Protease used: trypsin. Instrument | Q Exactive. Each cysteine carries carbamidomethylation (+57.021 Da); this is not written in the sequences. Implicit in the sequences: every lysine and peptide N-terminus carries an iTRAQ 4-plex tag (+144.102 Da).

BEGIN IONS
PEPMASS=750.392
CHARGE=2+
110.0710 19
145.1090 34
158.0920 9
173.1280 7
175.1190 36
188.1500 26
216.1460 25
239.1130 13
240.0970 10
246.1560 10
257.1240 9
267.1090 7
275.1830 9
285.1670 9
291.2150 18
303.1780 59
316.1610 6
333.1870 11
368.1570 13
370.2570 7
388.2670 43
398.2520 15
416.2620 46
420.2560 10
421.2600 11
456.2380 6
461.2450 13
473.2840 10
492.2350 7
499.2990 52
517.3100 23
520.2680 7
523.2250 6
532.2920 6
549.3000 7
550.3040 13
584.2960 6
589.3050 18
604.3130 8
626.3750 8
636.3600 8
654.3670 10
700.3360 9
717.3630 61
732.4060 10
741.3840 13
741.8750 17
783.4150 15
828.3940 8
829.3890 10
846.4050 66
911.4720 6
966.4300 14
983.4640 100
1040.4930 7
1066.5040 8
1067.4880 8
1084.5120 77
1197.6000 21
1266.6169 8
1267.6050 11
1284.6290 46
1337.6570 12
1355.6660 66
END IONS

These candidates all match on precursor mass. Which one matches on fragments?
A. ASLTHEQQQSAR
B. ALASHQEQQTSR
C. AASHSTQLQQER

Option A. Looking at matched b and y ions, we get 22 for A, 3 for B and 3 for C.

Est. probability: 90%
Fragment ions: {"110.0710": "imm H", "145.1090": "whole tag", "158.0920": "y1-NH3", "175.1190": "y1", "188.1500": "a1", "216.1460": "b1", "239.1130": "internal TH", "246.1560": "y2", "257.1240": "internal QQ", "267.1090": "internal HE", "275.1830": "a2", "285.1670": "b2-H2O", "303.1780": "b2", "316.1610": "y3-NH3", "333.1870": "y3", "368.1570": "internal THE", "388.2670": "a3", "398.2520": "b3-H2O", "416.2620": "b3", "456.2380": "b7^2", "461.2450": "y4", "492.2350": "y8^2", "499.2990": "b4-H2O", "517.3100": "b4", "520.2680": "b8^2", "523.2250": "internal HEQQ", "584.2960": "b9^2", "589.3050": "y5", "626.3750": "a5", "636.3600": "b5-H2O", "654.3670": "b5", "700.3360": "y6-NH3", "717.3630": "y6", "741.3840": "parent-H2O^2", "741.8750": "parent-NH3^2", "783.4150": "b6", "828.3940": "y7-H2O", "846.4050": "y7", "911.4720": "b7", "966.4300": "y8-NH3", "983.4640": "y8", "1066.5040": "y9-H2O", "1067.4880": "y9-NH3", "1084.5120": "y9", "1197.6000": "y10", "1266.6169": "y11-H2O", "1267.6050": "y11-NH3", "1284.6290": "y11"}